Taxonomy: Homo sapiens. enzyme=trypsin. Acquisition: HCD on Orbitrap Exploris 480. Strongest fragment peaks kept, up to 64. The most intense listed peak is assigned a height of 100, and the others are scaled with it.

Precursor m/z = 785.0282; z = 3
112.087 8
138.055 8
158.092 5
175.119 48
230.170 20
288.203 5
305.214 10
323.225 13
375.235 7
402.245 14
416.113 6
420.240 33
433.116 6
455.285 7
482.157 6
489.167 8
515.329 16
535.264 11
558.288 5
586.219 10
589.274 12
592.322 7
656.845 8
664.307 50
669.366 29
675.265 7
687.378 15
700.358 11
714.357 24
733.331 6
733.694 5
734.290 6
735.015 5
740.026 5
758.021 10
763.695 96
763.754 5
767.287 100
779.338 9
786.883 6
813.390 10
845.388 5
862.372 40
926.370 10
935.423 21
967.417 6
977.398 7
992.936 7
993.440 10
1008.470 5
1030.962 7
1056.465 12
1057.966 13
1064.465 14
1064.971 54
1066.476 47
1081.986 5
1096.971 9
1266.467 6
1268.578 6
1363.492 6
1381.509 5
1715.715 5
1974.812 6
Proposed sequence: [TMTpro]-DGK[TMTpro]NC[Carbamidomethyl]EDM[Oxidation]DEC[Carbamidomethyl]SIR
Estimated confidence: 99%
Alternative assignments: none
Mods: a TMTpro tag on the N-terminus, a TMTpro tag on K3, carbamidomethylation on C5, oxidation on M8 and carbamidomethylation on C11
Formula: C80[13C]14H155N23[15N]4O36S3
Intensity explained: 43%
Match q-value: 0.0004
Protein match: Fibrillin-1 (FBN1, P35555)
Species: Homo sapiens
Order not fixed by the main ion series: G2-K3, N4-C5
Marked peaks: y1+ +R (175.119), y2+ +I (288.203), y3+ +S (375.235), y4+ +C[Carbamidomethyl] (535.264), y5+ +E (664.307), y6+ +D (779.338), y7+ +M[Oxidation] (926.370), y13++ (967.417), b1+ +[TMTpro]-D (420.240), b3++ +GK[TMTpro] (455.285), b5++ +NC[Carbamidomethyl] (592.322), b6++ +E (656.845), b7++ +D (714.357), b9++ +M[Oxidation]D (845.388), y1-NH3+ (158.092), y7-CH4SO+ (862.372), y8-CH4SO+ (977.398), y10-CH4SO+ (1266.467), y13-CH4SO++ (935.423), prec-CH4SO+++ (763.695), Imm-R-NH3 (112.087), whole tag (305.214)